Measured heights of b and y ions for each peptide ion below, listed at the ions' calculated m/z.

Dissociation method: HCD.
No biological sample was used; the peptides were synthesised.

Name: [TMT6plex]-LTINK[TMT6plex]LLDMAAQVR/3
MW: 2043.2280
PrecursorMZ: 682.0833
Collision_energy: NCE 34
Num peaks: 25
175.119 27 y1
274.187 2 y2
343.254 18 b1
402.246 1 y3
444.302 6 b2
473.283 2 y4
514.847 15 b5^2
544.320 3 y5
557.386 10 b3
571.389 24 b6^2
627.931 21 b7^2
671.429 3 b4
675.361 50 y6
685.445 100 b8^2
744.432 6 y11^2
750.965 10 b9^2
786.483 11 b10^2
790.388 7 y7
800.974 5 y12^2
822.002 8 b11^2
851.498 17 y13^2
886.031 14 b12^2
903.472 6 y8
935.565 8 b13^2
1016.556 2 y9

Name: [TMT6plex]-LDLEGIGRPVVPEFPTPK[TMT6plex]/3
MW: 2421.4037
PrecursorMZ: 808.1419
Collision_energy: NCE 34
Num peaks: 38
336.218 3 y4^2
343.254 20 b1
376.276 24 y1
409.752 6 y5^2
458.281 65 b2
473.328 100 y2
522.800 8 y7^2
542.322 53 b8^2
571.365 10 b3
574.376 8 y3
640.382 13 b10^2
670.395 3 y10^2
671.429 53 y4
689.916 32 b11^2
700.408 27 b4
738.443 3 b12^2
748.445 2 y11^2
757.429 15 b5
776.956 8 y12^2
802.964 57 b13^2
818.497 29 y5
833.498 3 y13^2
862.009 34 y14^2
870.513 12 b6
876.498 31 b14^2
925.025 6 b15^2
926.530 11 y15^2
927.535 8 b7
975.549 22 b16^2
983.072 46 y16^2
1040.586 25 y17^2
1044.593 41 y7
1083.636 3 b8
1143.661 7 y8
1339.782 11 y10
1378.826 9 b11
1604.921 5 b13
1751.989 2 b14

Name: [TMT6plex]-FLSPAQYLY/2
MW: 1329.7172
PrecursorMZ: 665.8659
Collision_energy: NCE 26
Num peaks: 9
182.081 4 y1
295.165 11 y2
458.229 2 y3
490.323 5 b2
577.355 23 b3
745.445 18 b5
873.503 100 b6
1036.567 49 b7
1149.651 3 b8

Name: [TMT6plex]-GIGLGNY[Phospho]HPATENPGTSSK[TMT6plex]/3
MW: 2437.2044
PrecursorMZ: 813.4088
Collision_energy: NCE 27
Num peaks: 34
287.192 4 b1
376.276 9 y1
400.276 9 b2
403.234 12 y6^2
457.297 4 b3
460.256 3 y7^2
463.308 11 y2
550.340 16 y3
561.271 36 b8^2
570.381 9 b4
609.797 6 b9^2
610.820 2 y10^2
627.403 3 b5
645.316 38 b10^2
651.387 11 y4
659.346 64 y11^2
695.840 12 b11^2
708.409 14 y5
727.875 4 y12^2
741.446 4 b6
760.361 33 b12^2
805.462 100 y6
817.382 89 b13^2
865.909 5 b14^2
894.419 3 b15^2
919.505 23 y7
934.922 2 y15^2
944.943 1 b16^2
984.475 9 b7
1019.975 3 y17^2
1048.547 8 y8
1121.534 25 b8
1149.595 10 y9
1317.685 10 y11

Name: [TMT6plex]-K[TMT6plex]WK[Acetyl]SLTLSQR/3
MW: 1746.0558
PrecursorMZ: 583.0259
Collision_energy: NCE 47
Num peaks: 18
175.119 100 y1
294.218 25 b1^2
303.178 17 y2
359.216 7 y6^2
387.257 10 b2^2
390.210 17 y3
472.310 47 b3^2
503.294 14 y4
515.826 43 b4^2
572.368 17 b5^2
587.428 10 b1
604.341 14 y5
622.892 11 b6^2
717.425 12 y6
773.507 8 b2
804.457 16 y7
974.563 11 y8
1160.642 8 y9

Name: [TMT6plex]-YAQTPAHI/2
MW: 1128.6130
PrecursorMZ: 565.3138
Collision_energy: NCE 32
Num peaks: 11
269.161 61 y2
340.198 2 y3
393.234 6 b1
437.251 15 y4
464.271 6 b2
499.766 48 b7^2
538.298 2 y5
592.329 21 b3
693.377 46 b4
790.430 2 b5
861.467 100 b6